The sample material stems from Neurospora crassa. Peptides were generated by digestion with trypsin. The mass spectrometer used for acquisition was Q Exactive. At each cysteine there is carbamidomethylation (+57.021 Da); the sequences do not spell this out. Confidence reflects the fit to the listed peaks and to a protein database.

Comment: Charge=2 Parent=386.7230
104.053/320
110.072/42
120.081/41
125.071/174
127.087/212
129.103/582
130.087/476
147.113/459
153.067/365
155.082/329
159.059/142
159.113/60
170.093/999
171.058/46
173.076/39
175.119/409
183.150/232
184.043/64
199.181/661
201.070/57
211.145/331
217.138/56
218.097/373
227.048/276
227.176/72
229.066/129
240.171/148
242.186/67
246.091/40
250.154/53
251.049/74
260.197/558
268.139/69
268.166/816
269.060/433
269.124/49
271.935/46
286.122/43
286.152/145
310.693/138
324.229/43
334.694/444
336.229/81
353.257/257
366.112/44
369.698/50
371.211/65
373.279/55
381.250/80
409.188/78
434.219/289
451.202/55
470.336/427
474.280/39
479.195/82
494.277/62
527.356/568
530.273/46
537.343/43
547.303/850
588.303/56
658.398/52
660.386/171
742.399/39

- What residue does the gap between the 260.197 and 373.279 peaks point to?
  The separation is 113.082, consistent with leucine or isoleucine (L/I) at residue mass 113.084.

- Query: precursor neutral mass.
  In daltons, 771.431, from (m/z − 1.00728) × 2.

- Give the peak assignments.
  {"M immonium": 104.053, "y1-H2O": 129.103, "y1-NH3": 130.087, "y1": 147.113, "a2": 218.097, "b2-NH3": 229.066, "y2-H2O": 242.186, "b2": 246.091, "y2": 260.197, "int. GPL": 268.166, "int. MGP": 286.122, "int. PLI": 324.229, "y3": 373.279, "int. GPLI": 381.250, "y4": 470.336, "y5": 527.356, "y6": 658.398}

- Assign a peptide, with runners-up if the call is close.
  NMGPLIK (confidence 99%)

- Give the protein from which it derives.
  NADH-ubiquinone oxidoreductase 78 kDa subunit, mitochondrial (nuo78, P24918), residues 170 to 176.

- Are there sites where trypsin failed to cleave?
  Missed sites: 0.